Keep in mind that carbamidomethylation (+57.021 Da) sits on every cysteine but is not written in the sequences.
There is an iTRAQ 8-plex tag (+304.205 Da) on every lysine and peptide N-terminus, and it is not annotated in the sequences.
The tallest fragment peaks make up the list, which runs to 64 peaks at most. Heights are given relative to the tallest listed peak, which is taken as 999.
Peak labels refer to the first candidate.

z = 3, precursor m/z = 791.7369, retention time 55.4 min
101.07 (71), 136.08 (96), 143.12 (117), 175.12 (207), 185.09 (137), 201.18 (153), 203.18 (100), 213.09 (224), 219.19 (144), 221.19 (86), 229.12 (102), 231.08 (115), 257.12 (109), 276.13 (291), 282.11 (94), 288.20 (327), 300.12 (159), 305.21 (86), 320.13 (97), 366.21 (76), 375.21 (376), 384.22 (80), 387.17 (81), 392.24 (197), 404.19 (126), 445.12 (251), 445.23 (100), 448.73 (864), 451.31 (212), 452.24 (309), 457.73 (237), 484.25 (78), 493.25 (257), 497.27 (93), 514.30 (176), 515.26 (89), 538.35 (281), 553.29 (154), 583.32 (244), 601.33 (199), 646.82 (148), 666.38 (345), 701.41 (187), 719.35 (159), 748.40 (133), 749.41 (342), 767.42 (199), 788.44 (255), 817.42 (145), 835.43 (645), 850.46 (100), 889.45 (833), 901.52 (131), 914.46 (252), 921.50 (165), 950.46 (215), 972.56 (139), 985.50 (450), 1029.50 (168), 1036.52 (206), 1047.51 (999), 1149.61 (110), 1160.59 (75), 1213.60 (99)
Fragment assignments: 1047.51: y9, 835.43: y7, 985.50: b6, 666.38: b3, 749.41: b4-H2O, 288.20: y2, 452.24: b1, 914.46: b5, 583.32: y5-H2O, 213.09: internal-PD, 950.46: y8, 175.12: y1, 767.42: b4, 601.33: y5, 514.30: y4, 1029.50: y9-H2O, 921.50: b6-CH4SO, 300.12: internal-PDS, 553.29: b2, 817.42: y7-H2O, 185.09: internal-SP, 748.40: y6, 1149.61: b8-CH4SO, 229.12: internal-VE, 850.46: b5-CH4SO, 1213.60: b8, 320.13: internal-TM(ox)A, 282.11: internal-PDS-H2O, 497.27: y4-NH3, 515.26: y9-H2O++, 305.21: whole tag, 1160.59: y10
Call: M(ox)TLTM(ox)AVELPDSFSPELR - near certain
PTMs: oxidation on M1 and oxidation on M5; Error: -0.9 ppm; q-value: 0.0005; Measured neutral mass: 2372.189 Da; Order not shown by the fragments: V7-E8, P15-E16

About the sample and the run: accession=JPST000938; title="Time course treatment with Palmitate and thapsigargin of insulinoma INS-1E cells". The biological source of the sample is Rattus rattus. Experimental condition: material: INS-1E insulinoma cells; strain: INS-1E. Digestion protease: trypsin. Instrument: LTQ Orbitrap Velos; fragmentation: HCD.